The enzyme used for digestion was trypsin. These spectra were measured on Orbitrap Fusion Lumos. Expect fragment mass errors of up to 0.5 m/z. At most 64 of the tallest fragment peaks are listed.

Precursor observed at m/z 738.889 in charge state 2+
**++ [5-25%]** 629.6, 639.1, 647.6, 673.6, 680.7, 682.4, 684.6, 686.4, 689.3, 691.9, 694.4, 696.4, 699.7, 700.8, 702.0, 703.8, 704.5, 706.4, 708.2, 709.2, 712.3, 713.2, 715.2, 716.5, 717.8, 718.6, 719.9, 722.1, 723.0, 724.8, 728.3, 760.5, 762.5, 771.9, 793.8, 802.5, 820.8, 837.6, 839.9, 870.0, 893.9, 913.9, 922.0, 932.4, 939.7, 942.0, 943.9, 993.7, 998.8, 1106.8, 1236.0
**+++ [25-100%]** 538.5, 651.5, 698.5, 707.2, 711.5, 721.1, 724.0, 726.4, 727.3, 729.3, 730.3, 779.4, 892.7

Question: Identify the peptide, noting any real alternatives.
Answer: LQELTLQLSEM(+15.99)R
Match confidence: high

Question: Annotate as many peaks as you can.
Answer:
538.5 → y4
651.5 → y5
698.5 → b6
699.7 → b6 13C
730.3 → p-H2O 2+
779.4 → y6
892.7 → y7
939.7 → b8
993.7 → y8
1106.8 → y9